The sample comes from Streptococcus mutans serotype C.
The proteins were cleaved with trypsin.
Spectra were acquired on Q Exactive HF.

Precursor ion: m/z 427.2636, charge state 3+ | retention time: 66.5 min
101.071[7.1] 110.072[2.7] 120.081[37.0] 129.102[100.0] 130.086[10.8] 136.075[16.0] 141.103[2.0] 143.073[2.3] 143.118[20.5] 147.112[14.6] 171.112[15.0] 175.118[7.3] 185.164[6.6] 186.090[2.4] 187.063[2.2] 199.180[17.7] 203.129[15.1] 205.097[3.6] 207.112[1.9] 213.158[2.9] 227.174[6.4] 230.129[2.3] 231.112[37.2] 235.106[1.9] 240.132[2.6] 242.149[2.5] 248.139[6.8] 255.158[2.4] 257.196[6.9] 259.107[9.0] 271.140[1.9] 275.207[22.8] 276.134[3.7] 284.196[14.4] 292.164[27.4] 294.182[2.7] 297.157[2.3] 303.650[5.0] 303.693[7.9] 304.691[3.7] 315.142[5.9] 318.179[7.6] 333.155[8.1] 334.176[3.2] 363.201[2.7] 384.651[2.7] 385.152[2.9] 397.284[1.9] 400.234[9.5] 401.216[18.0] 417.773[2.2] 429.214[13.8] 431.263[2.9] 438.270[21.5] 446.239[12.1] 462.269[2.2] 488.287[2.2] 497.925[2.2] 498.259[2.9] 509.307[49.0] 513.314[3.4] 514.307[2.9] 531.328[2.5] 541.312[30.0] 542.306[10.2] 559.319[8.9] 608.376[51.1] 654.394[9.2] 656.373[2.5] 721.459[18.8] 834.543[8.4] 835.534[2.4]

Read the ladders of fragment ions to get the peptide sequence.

With m/z 427.2636 and charge 3+, the precursor has a neutral mass of 1278.769 Da.

Start at 19.018 (water plus a proton) and follow the y series from the C-terminus:
y1 147.112: +128.094 = K
y2 275.207: +128.095 = K
y3 438.270: +163.063 = Y
y4 509.307: +71.037 = A
y5 608.376: +99.069 = V
y6 721.459: +113.083 = L/I
y7 834.543: +113.084 = L/I
Step from the final y ion to the whole peptide (MH+): 445.23 = residues left unassigned

The b ions, taken from the N-terminus, build up from a proton (1.007):
b2 276.134: +275.127 = a gap, perhaps F + Q, or K + M(+15.99)
b3 333.155: +57.021 = G
b4 446.239: +113.084 = L/I
b5 559.319: +113.080 = L/I

That gives [275.127]GLLLVAYKK; these steps do not settle the rest. Read L as L or I.

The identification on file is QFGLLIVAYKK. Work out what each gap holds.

The gap of 275.127 is QF, calculated 275.127.
The peptide's calculated mass is 1278.770 Da.

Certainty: confident
Marked peaks:
- y1-H2O+, 129.102
- y5+, 608.376
- y4+, 509.307
- immonium F, 120.081
- b5-H2O+, 541.312
- internal YK, 292.164
- y2+, 275.207
- y3+, 438.270
- internal GL-CO, 143.118
- y6+, 721.459
- internal LL-CO, 199.180
- immonium Y, 136.075
- internal GL, 171.112
- y1+, 147.112
- internal GLL, 284.196
- b4-NH3+, 429.214
- b4+, 446.239
- y1-NH3+, 130.086
- b6-H2O+, 654.394
- b2-NH3+, 259.107
- b5+, 559.319
- y7+, 834.543
- b3+, 333.155
- internal FGL, 318.179
- a1+, 101.071
- y2-H2O+, 257.196
- a2+, 248.139
- internal IV-CO, 185.164
- internal LL, 227.174
- b3-H2O+, 315.142
- y5++, 304.691
- b2+, 276.134
- internal FG, 205.097
- internal VAY, 334.176
- internal FGLL, 431.263
- internal IV, 213.158
- internal AYK, 363.201
- a5+, 531.328
- y4++, 255.158
- internal VAYK, 462.269
- y7++, 417.773
- internal AY-CO, 207.112
- internal AY, 235.106